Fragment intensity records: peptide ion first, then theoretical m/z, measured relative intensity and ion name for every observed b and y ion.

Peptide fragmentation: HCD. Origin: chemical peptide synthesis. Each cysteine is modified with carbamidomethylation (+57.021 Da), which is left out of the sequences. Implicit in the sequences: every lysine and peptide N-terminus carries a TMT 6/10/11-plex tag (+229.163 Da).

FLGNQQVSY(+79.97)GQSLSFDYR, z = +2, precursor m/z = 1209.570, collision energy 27
175.119	90	y1
338.182	999	y2
377.239	170	b1
453.209	60	y3
490.323	160	b2
547.344	50	b3
600.278	50	y4
661.387	80	b4
687.310	110	y5
789.446	80	b5
800.394	30	y6
887.426	50	y7
917.504	100	b6
1015.484	10	y8
1016.573	150	b7
1021.454	10	y17²⁺
1072.506	50	y9
1103.605	30	b8
1346.634	30	b9
1402.568	90	y11
1501.636	30	y12
1531.714	20	b11
1731.830	20	b13
1928.818	20	y16

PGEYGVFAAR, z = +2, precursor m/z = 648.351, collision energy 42
175.119	999	y1
246.156	120	y2
317.193	100	y3
384.244	100	b2
464.262	100	y4
513.287	320	b3
563.330	40	y5
620.352	120	y6
676.350	150	b4
733.372	669	b5
783.415	290	y7
832.440	490	b6
912.457	40	y8
969.479	100	y9
979.509	160	b7
1050.546	80	b8

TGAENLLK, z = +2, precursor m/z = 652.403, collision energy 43
331.218	470	b1
376.276	779	y1
388.239	589	b2
459.276	569	b3
489.360	370	y2
588.319	739	b4
602.444	120	y3
702.362	999	b5
716.487	80	y4
815.446	180	b6
845.529	30	y5
916.567	10	y6
928.530	40	b7
973.588	40	y7

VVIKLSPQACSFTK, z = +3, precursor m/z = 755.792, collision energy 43
329.239	999	b1
376.276	639	y1
428.307	789	b2
449.828	460	b4²⁺
477.323	380	y2
506.370	250	b5²⁺
541.391	380	b3
549.886	390	b6²⁺
598.413	40	b7²⁺
624.392	190	y3
662.442	150	b8²⁺
697.960	40	b9²⁺
711.424	220	y4
777.976	20	b10²⁺
871.455	140	y5
898.649	140	b4
942.492	120	y6
969.068	20	y13²⁺
1011.733	60	b5
1070.550	20	y7
1098.765	60	b6
1167.603	130	y8
1254.635	40	y9
1367.719	20	y10